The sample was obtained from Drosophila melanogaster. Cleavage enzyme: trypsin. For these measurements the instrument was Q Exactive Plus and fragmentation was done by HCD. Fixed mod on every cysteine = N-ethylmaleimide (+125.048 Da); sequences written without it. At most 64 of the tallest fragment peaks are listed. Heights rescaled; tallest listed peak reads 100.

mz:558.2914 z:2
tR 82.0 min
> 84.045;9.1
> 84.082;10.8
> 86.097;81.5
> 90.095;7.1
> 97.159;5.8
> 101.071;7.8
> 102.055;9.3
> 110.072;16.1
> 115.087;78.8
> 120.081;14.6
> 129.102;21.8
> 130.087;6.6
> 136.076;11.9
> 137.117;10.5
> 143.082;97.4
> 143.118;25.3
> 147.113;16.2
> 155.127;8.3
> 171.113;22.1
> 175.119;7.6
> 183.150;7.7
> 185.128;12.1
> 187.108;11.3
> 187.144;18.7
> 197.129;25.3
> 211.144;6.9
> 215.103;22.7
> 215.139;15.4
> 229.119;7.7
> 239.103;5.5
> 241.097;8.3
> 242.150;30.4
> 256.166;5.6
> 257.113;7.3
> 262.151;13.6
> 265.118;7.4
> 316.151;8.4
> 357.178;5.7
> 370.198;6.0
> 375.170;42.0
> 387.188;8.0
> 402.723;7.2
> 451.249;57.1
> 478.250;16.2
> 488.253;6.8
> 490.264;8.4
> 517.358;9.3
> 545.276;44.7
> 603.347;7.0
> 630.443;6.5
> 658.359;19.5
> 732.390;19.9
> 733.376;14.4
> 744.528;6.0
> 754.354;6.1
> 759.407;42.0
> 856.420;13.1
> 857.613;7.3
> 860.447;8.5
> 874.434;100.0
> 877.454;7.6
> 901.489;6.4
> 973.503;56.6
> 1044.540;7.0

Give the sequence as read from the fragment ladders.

Precursor m/z = 558.2914, charge = 2+, neutral mass = 1114.568 Da.

y ladder (C-terminus first), start = water + proton (19.018):
y1 147.113: +128.095 = K
y2 375.170: +228.057 = C(+125.05)
y3 488.253: +113.083 = L/I
y4 545.276: +57.023 = G
y5 658.359: +113.083 = L/I
y6 759.407: +101.048 = T
y7 874.434: +115.027 = D
y8 973.503: +99.069 = V
y9 1044.540: +71.037 = A
Step from the last y ion to MH+: 71.04 = A

b-ion ladder, read starting at the N-terminus, from a single proton (1.007):
b2 143.082: +142.075 = tentatively A + A
b3 242.150: +99.068 = V
b4 357.178: +115.028 = D

Assigned peptide AAVDTIGICK, theoretical mass 1114.569 Da. The ladders do not distinguish L from I.

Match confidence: very high
Fragment ions:
| m/z | ion |
|---|---|
| 147.113 | y1 |
| 375.170 | y2 |
| 488.253 | y3 |
| 545.276 | y4 |
| 658.359 | y5 |
| 759.407 | y6 |
| 874.434 | y7 |
| 973.503 | y8 |
| 1044.540 | y9 |
| 143.082 | b2 |
| 242.150 | b3 |
| 357.178 | b4 |
| 129.102 | y1-18 |
| 130.087 | y1-17 |
| 856.420 | y7-18 |
| 478.250 | y8-18^2 |
| 115.087 | a2 |
| 143.118 | int AV-28 |
| 171.113 | int AV |
| 187.108 | int VD-28 |
| 187.144 | int TI-28 |
| 197.129 | int TI-18 |
| 215.103 | int VD |
| 215.139 | int TI |
| 316.151 | int VDT |
| 387.188 | int AVDT |
| 84.082 | K-17 immonium |
| 86.097 | L/I immonium |